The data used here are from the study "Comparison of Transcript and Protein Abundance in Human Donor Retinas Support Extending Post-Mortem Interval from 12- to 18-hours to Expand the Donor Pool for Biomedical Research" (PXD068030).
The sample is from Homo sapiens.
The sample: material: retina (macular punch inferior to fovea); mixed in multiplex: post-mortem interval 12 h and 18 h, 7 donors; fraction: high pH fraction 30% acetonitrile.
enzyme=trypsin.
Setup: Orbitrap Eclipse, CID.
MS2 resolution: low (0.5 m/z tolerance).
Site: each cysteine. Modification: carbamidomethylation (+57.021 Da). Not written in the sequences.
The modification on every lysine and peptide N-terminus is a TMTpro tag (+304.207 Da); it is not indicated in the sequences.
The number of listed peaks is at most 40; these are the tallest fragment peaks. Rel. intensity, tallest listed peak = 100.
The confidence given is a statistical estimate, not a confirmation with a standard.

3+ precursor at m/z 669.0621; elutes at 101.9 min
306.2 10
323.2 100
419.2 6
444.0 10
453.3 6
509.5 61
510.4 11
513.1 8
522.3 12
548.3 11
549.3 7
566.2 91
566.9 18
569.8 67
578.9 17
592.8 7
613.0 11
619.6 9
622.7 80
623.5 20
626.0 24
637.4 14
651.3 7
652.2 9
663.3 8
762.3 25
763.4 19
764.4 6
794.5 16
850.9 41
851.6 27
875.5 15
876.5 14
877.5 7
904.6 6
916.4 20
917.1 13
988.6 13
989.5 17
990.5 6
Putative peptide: TVIATNILLVDEIMR, probability 99%
Mods: only the fixed ones | Formula: C83[13C]7H158N20[15N]2O26S | Calculated mass: 2004.1614 Da | Mass error: +1.5 ppm | Intensity explained: 44% | Bonds covered: 9 of 14 | Neutral mass: 2004.164 Da
Marked peaks: 306.2: y2, 419.2: y3, 509.5: b7++, 548.3: y4, 566.2: b8++, 622.7: b9++, 663.3: y5, 762.3: y6, 850.9: b13++, 875.5: y7, 904.6: b6, 916.4: b14++, 988.6: y8